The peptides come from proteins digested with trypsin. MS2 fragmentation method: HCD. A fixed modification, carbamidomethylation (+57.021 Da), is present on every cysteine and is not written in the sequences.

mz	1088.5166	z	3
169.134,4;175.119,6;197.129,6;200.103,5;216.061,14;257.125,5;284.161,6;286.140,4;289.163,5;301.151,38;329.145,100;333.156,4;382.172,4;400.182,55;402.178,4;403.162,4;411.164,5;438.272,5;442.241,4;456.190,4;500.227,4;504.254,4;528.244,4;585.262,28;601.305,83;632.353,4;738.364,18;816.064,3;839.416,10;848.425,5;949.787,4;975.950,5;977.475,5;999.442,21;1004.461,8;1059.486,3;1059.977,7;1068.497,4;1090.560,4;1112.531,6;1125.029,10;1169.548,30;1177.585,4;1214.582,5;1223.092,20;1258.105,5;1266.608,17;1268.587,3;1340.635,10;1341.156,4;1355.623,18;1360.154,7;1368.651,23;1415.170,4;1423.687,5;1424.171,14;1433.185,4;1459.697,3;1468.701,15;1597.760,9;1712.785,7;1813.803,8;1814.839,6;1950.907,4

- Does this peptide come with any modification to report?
  Yes, this peptide carries carbamylation on the N-terminus.

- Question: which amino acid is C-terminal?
  Arginine, R.

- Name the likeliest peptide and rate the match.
  (+43.01)-GDLAQGFSPVIQGHTDELWGLCTHPSQNR, 99%

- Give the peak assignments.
  b3 (329.145), y5 (601.305), b4 (400.182), y10 (1169.548), b6 (585.262), y24^2 (1368.651), y8 (999.442), y21^2 (1223.092), y6 (738.364), y11 (1355.623), y22^2 (1266.608), y12 (1468.701), b2 (216.061), b26^2 (1424.171), y7 (839.416), y19^2 (1125.029), y13 (1597.760), y17^2 (1004.461), y18-NH3^2 (1059.977), y24-NH3^2 (1360.154), y14 (1712.785), y9 (1112.531), y1 (175.119), internal-PV (197.129), internal-SPV (284.161), y21-NH3^2 (1214.582), internal-PVIQ (438.272), y16^2 (975.950), y25-H2O^2 (1423.687), y22-NH3^2 (1258.105), internal-AQG (257.125), y2 (289.163), internal-GHTD (411.164), internal-AQ (200.103), b5 (528.244), internal-QGF (333.156), y4 (504.254), y16 (1950.907), internal-PV-CO (169.134), b4-H2O (382.172), y18^2 (1068.497), b26-H2O^2 (1415.170), y8^2 (500.227), internal-PVIQGH (632.353), y26-NH3^2 (1459.697), y18-H2O^2 (1059.486)

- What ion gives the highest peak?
  m/z 329.145 is due to b3, that is, the first 3 residues (GDL), charge 1+.